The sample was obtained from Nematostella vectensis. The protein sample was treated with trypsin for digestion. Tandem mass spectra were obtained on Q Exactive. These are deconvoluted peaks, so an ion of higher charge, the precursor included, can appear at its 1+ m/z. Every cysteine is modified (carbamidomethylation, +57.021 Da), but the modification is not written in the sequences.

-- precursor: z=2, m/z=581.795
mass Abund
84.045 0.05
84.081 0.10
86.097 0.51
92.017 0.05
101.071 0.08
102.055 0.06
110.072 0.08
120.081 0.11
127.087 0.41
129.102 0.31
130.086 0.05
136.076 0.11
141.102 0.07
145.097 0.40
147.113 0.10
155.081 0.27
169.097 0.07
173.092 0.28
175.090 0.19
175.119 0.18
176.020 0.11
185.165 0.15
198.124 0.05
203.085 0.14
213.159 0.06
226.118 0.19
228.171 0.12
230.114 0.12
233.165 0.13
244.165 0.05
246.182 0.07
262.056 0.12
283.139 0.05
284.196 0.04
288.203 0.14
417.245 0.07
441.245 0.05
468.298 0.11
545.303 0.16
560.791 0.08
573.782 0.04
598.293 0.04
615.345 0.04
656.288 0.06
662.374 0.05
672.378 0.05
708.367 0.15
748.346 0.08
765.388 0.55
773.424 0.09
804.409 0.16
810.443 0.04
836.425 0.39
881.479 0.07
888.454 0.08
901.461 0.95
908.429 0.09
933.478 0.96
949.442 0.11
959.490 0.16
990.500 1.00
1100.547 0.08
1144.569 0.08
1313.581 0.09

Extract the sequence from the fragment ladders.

For precursor m/z 581.795 and charge 2+: neutral mass 1161.575 Da.

The y-ion series, read from the C-terminus, with a start of 19.018 (water plus a proton):
y1 175.119: +156.101 = R
y2 288.203: +113.084 = L/I
y3 417.245: +129.042 = E
y4 545.303: +128.058 = Q
y5 708.367: +163.064 = Y
y6 765.388: +57.021 = G
y7 836.425: +71.037 = A
y8 933.478: +97.053 = P
y9 990.500: +57.022 = G
Subtracting the last y ion from MH+: 172.08 = a mass that would fit A + T

In the b series, reading runs from the N-terminus and begins at a proton (1.007):
b2 173.092: +172.085 = a mass that would fit A + T
b3 230.114: +57.022 = G

These steps get as far as <172.085>GPAGYQELR, leaving the gaps open. I and L are not distinguished.

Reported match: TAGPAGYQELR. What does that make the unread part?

- TA: calculated 172.085, observed 172.085
Peptide mass: 1161.578 Da (calculated).

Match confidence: 0.99
Peak assignments: 175.119 [y1] | 288.203 [y2] | 417.245 [y3] | 545.303 [y4] | 708.367 [y5] | 765.388 [y6] | 836.425 [y7] | 933.478 [y8] | 990.500 [y9] | 173.092 [b2] | 230.114 [b3] | 155.081 [b2-H2O] | 145.097 [a2] | 141.102 [PA-CO internal] | 169.097 [PA internal] | 226.118 [AGP internal] | 283.139 [GPAG internal] | 84.045 [immonium E-H2O] | 86.097 [immonium L/I] | 101.071 [immonium Q] | 102.055 [immonium E] | 136.076 [immonium Y]